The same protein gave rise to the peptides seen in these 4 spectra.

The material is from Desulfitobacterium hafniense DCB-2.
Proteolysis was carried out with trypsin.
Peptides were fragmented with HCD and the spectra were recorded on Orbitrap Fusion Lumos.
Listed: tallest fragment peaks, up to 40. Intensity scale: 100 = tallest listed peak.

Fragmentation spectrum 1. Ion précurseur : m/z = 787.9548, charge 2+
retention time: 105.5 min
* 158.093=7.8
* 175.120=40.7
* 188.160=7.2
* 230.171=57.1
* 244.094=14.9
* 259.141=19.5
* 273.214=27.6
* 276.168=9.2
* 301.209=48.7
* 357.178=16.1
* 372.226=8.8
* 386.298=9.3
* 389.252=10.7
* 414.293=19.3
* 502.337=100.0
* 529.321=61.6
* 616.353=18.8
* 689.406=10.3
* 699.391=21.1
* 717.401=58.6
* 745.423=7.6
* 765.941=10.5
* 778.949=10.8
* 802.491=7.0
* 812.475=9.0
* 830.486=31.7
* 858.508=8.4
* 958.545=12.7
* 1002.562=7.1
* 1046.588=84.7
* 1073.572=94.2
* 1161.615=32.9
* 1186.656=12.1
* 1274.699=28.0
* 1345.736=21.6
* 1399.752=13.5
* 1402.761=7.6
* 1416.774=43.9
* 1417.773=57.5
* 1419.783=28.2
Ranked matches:
  [TMT6plex]-AIDSTIQDILTR (high)
Fragment assignments:
175.120: y(1)
276.168: y(2)
389.252: y(3)
502.337: y(4)
745.423: y(6)
858.508: y(7)
1046.588: y(9)
1161.615: y(10)
1274.699: y(11)
301.209: b(1)
414.293: b(2)
529.321: b(3)
616.353: b(4)
717.401: b(5)
830.486: b(6)
958.545: b(7)
1073.572: b(8)
1186.656: b(9)
158.093: y(1)-NH3
259.141: y(2)-NH3
372.226: y(3)-NH3
699.391: b(5)-H2O
812.475: b(6)-H2O
273.214: a(1)
386.298: a(2)
689.406: a(5)
802.491: a(6)
778.949: precursor-H2O²⁺
244.094: internal QD
357.178: internal IQD
230.171: tag ion

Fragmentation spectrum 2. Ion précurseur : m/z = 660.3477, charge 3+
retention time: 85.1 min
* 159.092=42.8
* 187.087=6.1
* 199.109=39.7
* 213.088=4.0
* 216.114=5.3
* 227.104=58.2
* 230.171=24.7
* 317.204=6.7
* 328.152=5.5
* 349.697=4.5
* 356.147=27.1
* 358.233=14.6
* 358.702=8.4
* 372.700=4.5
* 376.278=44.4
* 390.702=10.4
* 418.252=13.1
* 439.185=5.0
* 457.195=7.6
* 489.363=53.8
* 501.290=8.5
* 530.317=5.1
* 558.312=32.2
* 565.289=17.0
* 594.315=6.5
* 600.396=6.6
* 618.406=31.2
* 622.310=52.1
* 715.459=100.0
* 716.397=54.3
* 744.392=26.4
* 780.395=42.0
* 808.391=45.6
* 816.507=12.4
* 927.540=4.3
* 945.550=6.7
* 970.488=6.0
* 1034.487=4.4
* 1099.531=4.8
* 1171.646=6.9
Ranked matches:
  [TMT6plex]-STM[Oxidation]GWPEETPELK[TMT6plex] (high)
Fragment assignments:
376.278: y(1)
489.363: y(2)
618.406: y(3)
715.459: y(4)
358.233: y(4)²⁺
816.507: y(5)
945.550: y(6)
1171.646: y(8)
317.204: b(1)
418.252: b(2)
565.289: b(3)
622.310: b(4)
808.391: b(5)
1034.487: b(7)
600.396: y(3)-H2O
927.540: y(6)-H2O
501.290: b(3)-CH4SO
558.312: b(4)-CH4SO
744.392: b(5)-CH4SO
970.488: b(7)-CH4SO
1099.531: b(8)-CH4SO
594.315: a(4)
780.395: a(5)
199.109: internal TP
227.104: internal PE
328.152: internal ETP
356.147: internal PEE
457.195: internal PEET
159.092: imm W
230.171: tag ion

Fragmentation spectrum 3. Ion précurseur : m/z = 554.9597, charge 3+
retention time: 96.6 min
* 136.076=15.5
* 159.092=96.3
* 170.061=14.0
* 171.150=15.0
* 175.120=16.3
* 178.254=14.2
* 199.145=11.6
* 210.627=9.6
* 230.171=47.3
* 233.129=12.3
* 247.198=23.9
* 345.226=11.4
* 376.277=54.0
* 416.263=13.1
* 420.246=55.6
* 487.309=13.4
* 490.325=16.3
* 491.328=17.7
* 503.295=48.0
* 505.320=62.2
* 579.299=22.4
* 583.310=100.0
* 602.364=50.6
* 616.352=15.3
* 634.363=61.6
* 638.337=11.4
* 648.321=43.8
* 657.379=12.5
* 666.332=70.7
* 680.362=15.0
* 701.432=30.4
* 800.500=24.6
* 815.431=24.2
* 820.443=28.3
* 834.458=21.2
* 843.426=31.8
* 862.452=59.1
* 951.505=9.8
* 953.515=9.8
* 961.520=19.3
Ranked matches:
  [TMT6plex]-W[Trp->Kynurenin]YPYWEEK[TMT6plex] (fairly high)
Fragment assignments:
376.277: y(1)
505.320: y(2)
634.363: y(3)
820.443: y(4)
420.246: b(1)
583.310: b(2)
680.362: b(3)
843.426: b(4)
487.309: y(2)-H2O
616.352: y(3)-H2O
815.431: a(4)
136.076: imm Y
159.092: imm W
230.171: tag ion

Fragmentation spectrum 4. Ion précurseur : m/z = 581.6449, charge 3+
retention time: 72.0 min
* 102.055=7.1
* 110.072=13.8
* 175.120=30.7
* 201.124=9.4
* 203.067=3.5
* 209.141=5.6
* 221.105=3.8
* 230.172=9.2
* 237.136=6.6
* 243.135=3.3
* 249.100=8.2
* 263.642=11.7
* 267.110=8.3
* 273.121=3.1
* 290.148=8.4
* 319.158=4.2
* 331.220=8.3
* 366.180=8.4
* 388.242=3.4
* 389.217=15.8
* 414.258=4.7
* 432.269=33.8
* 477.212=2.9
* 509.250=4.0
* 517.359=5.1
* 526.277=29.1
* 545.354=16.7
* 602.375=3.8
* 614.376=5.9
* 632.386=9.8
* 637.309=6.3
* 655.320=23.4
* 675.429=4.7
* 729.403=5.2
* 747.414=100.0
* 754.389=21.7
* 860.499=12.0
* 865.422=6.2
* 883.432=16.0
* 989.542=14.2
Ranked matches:
  [TMT6plex]-TTISDIEVEHVDR (high)
Fragment assignments:
175.120: y(1)
290.148: y(2)
389.217: y(3)
526.277: y(4)
263.642: y(4)²⁺
655.320: y(5)
754.389: y(6)
883.432: y(7)
331.220: b(1)
432.269: b(2)
545.354: b(3)
632.386: b(4)
747.414: b(5)
860.499: b(6)
989.542: b(7)
273.121: y(2)-NH3
509.250: y(4)-NH3
637.309: y(5)-H2O
319.158: y(5)-H2O²⁺
865.422: y(7)-H2O
414.258: b(2)-H2O
614.376: b(4)-H2O
729.403: b(5)-H2O
517.359: a(3)
201.124: internal IS
203.067: internal SD
209.141: internal HV-CO
237.136: internal HV
243.135: internal IE
249.100: internal EH-H2O
267.110: internal EH
366.180: internal VEH
102.055: imm E
110.072: imm H
230.172: tag ion

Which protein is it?
Valine--tRNA ligase (valS, B8FVG4).

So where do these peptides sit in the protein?
WYPYWEEK (20-27), AIDSTIQDILTR (59-70), TTISDIEVEHVDR (186-198), STMGWPEETPELK (464-476).

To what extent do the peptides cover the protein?
A total of 46 of 881 residues (5%).